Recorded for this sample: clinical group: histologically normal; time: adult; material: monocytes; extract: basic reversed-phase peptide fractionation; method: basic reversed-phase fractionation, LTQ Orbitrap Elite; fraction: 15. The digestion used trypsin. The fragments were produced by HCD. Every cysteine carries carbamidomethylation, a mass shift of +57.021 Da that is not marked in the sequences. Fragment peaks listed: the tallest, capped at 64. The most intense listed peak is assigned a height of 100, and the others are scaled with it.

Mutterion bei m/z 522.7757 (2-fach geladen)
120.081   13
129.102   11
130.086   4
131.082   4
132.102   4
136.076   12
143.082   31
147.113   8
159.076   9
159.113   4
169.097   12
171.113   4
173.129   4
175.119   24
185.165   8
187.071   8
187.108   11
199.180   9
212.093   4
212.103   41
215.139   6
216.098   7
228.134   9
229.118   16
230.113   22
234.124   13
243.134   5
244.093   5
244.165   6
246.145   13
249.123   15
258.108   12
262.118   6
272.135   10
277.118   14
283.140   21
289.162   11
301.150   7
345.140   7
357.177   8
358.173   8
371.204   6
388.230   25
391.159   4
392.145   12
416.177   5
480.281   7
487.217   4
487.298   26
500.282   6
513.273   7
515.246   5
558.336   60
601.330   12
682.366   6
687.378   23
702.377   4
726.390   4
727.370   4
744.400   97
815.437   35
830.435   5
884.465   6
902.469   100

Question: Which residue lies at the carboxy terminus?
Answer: R, that is, arginine.

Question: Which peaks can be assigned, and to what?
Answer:
- y1, 175.119
- y2, 289.162
- y3, 388.230
- y4, 487.298
- y5, 558.336
- y6, 687.378
- y7, 744.400
- y8, 815.437
- y9, 902.469
- b1, 143.082
- b2, 230.113
- b3, 301.150
- b4, 358.173
- b5, 487.217
- y2-NH3, 272.135
- y3-NH3, 371.204
- y7-H2O, 726.390
- y7-NH3, 727.370
- y9-H2O, 884.465
- b2-H2O, 212.103
- b3-H2O, 283.140
- internal SA-CO, 131.082
- internal SA, 159.076
- internal AV, 171.113
- internal GE, 187.071
- internal SAG, 216.098
- internal AGE, 258.108
- internal SAGE, 345.140
- internal GEAV, 357.177

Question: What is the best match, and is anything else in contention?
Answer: (+43.01)-VSAGEAVVNR
How sure: firm

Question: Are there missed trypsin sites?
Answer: There are none.

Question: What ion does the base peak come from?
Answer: Peak at m/z 902.469, assigned y9: the last 9 residues (SAGEAVVNR), charge 1+.